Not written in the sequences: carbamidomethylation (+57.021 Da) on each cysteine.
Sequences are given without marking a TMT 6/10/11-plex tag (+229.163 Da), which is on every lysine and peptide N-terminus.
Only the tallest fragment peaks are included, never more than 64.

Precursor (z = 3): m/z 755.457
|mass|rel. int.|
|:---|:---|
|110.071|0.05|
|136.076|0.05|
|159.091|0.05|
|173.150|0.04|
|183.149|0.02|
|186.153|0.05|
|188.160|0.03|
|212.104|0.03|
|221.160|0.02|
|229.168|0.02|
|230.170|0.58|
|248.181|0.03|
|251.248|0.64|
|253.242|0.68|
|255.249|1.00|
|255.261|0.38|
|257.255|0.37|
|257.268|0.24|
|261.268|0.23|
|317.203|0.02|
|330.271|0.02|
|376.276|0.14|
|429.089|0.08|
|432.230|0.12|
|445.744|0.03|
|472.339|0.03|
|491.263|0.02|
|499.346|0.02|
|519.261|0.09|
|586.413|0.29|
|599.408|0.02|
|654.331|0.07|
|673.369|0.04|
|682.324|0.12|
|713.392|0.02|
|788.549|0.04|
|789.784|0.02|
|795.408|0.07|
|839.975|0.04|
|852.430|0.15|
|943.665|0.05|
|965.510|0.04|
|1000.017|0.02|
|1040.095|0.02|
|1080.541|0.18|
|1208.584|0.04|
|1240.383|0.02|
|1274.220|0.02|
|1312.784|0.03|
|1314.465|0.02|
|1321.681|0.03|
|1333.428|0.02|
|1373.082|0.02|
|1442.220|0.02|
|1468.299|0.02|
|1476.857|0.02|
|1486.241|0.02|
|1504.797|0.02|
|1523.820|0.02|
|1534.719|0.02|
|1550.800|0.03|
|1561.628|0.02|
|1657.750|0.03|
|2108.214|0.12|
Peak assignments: 136.076: imm Y | 230.170: tag ion | 317.203: b1 | 376.276: y1 | 432.230: b2 | 472.339: y4 2+ | 491.263: a3 | 519.261: b3 | 586.413: y3 | 599.408: internal-QIK | 654.331: a4 | 682.324: b4 | 795.408: b5 | 839.975: b11 2+ | 852.430: b6 | 943.665: y4 | 965.510: b7 | 1080.541: b8 | 1321.681: b10
What it could be:
#1 SDSYLGLDQIKPLK (prob. 99%)
PTMs: only the fixed ones
Backbone bonds with an ion: 11 of 13
Protein match: SEC63 homolog, protein translocation regulator (A0A3Q2DEI2)
Location: 434-447
Neutral mass: 2263.349 Da
Order not fixed by the main ion series: Q9-I10, P12-L13

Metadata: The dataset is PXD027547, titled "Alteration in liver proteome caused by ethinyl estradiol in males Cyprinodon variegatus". This sample is of Cyprinodon variegatus origin. Sample details: run type: fraction series; material: liver; sex: male; TMT mix: 5 ethinyl estradiol 100 ng/L pools and 5 solvent control (DMSO) pools; time: 7 days exposure. For digestion, trypsin was used. Analysis was carried out on LTQ Orbitrap Elite.